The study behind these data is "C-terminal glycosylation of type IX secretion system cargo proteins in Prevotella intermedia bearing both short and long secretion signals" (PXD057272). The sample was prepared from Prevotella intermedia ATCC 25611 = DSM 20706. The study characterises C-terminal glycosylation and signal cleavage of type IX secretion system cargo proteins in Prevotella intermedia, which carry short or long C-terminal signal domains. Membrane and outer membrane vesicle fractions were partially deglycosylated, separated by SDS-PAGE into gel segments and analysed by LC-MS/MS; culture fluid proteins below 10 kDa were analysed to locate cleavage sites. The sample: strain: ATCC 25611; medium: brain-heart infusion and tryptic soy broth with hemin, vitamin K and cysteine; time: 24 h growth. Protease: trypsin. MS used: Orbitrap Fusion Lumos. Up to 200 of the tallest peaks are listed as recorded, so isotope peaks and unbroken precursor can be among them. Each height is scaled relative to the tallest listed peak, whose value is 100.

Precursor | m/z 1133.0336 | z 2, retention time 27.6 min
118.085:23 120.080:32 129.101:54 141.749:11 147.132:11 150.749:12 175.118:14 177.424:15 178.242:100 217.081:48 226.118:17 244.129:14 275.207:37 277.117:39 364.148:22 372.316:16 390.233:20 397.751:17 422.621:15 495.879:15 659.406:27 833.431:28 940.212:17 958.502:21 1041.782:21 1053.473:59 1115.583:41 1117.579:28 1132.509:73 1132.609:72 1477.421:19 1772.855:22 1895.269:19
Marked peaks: 275.207 (y2); 390.233 (y3); 659.406 (y6); 1117.579 (y10); 217.081 (b2); 364.148 (b3); 129.101 (y1-H2O); 120.080 (imm F)
Leading candidate: SEFEYSYNKNNTEGVIDKK
P(correct): 90%
Error: -3.1 ppm | Order taken from the database: S1-E2, E4-K9, N10-E13, G14-I16